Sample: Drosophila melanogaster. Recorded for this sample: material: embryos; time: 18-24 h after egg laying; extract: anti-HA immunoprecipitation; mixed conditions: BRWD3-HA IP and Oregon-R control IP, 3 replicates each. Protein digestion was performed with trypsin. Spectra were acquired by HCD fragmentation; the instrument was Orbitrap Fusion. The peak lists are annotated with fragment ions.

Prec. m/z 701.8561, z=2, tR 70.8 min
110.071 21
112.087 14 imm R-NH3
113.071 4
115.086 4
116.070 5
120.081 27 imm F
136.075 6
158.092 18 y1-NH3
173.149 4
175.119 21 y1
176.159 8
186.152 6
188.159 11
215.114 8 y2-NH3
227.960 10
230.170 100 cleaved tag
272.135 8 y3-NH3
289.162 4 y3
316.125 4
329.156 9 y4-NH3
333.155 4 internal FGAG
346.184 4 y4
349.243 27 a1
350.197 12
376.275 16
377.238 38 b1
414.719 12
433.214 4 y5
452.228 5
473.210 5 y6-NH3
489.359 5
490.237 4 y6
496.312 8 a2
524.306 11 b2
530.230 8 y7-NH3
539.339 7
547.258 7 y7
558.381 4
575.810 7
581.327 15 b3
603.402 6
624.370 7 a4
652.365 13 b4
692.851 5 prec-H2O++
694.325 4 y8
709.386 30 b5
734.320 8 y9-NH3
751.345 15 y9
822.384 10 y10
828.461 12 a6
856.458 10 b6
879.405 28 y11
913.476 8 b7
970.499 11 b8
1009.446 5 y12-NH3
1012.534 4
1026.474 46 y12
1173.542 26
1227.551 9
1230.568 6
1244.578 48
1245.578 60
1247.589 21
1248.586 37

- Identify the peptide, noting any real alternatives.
  [TMT6plex]-FFGAGFGGSGGGR, 99%